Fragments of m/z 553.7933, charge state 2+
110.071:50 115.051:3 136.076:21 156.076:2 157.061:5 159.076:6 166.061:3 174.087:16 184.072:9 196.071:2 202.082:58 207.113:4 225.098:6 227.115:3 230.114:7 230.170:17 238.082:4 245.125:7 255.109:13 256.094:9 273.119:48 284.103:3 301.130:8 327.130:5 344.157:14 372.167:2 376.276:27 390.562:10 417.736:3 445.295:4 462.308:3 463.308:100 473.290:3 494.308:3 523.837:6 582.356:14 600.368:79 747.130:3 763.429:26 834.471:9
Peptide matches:
1) NSAAYHSK[+229.1629] - 0.99
PTMs: a TMT 6/10/11-plex tag on K8
Molecular formula: C45[13C]4H76N13[15N]O15
Mass error: +0.1 ppm
Explained intensity: 91%
Backbone bonds with an ion: 6 of 7
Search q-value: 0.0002
Source protein: BAR/IMD domain-containing adapter protein 2 (Baiap2, Q8BKX1)
Protein's organism: Mus musculus
Residues the ladder does not order: N1-S2
Fragment ions: y1 at 376.276; y2 at 463.308; y3 at 600.368; y4 at 763.429; y5 at 834.471; y5^2+ at 417.736; b2 at 202.082; b3 at 273.119; b4 at 344.157; y2-H2O at 445.295; y3-H2O at 582.356; b2-H2O at 184.072; b3-H2O at 255.109; b3-NH3 at 256.094; b4-NH3 at 327.130; a2 at 174.087; a3 at 245.125; int(SA) at 159.076; int(HS) at 225.098; int(SAA) at 230.114; int(YH) at 301.130; int(AYH) at 372.167; imm(H) at 110.071; imm(Y) at 136.076; cleaved tag at 230.170

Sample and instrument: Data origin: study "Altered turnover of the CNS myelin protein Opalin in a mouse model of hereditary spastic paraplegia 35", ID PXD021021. The material is from Mus musculus. Sample conditions: material: brain myelin; mixed conditions: wild type and FA2H knockout at 6, 13 and 17 months. Peptides were produced with trypsin as the protease. Acquisition instrument: LTQ Orbitrap Velos. These are deconvoluted peaks, so an ion of higher charge, the precursor included, can appear at its 1+ m/z.